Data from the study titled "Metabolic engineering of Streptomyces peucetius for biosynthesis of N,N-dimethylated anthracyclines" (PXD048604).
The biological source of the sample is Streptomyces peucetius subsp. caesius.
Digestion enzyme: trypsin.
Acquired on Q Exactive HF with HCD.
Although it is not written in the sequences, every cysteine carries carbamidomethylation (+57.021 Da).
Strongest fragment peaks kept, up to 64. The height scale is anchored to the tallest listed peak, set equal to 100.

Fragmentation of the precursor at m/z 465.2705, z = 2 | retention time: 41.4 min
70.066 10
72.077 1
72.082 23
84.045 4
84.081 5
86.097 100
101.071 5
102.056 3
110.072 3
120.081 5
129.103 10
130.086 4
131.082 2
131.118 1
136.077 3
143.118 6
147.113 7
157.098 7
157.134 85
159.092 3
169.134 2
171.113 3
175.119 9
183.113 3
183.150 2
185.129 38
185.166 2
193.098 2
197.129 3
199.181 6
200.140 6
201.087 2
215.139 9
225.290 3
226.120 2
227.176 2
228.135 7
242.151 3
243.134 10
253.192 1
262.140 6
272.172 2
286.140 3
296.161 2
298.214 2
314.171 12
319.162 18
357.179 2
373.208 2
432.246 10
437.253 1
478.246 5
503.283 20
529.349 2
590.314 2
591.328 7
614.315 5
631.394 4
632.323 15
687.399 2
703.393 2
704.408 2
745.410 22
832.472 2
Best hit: ALLEALGDK
Confidence: very high
Mods: none | Monoisotopic mass: 928.5229 Da | Precursor error: +3.8 ppm | Share of listed intensity explained: 76% | Bond coverage: 7 of 8 | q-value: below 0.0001 | From protein: Substrate-binding domain-containing protein (OGH68_29060, A0ABY6IDM4) | Position in protein: 161-169 | Species: Streptomyces peucetius | Measured neutral mass: 928.526 Da
Matched peaks:
* 84.045 = imm. E-H2O
* 84.081 = imm. K-NH3
* 86.097 = imm. L/I
* 102.056 = imm. E
* 129.103 = y1-H2O
* 130.086 = y1-NH3
* 143.118 = LG-CO internal
* 147.113 = y1
* 157.134 = a2
* 171.113 = LG internal
* 185.129 = b2
* 199.181 = LL-CO internal
* 201.087 = EA internal
* 215.139 = LE-CO internal
* 227.176 = LL internal
* 242.151 = ALG internal
* 243.134 = LE internal
* 262.140 = y2
* 286.140 = LGD internal
* 296.161 = LEA-H2O internal
* 298.214 = b3
* 314.171 = LEA internal
* 319.162 = y3
* 357.179 = ALGD internal
* 373.208 = y7²⁺
* 432.246 = y4
* 503.283 = y5
* 614.315 = y6-H2O
* 632.323 = y6
* 745.410 = y7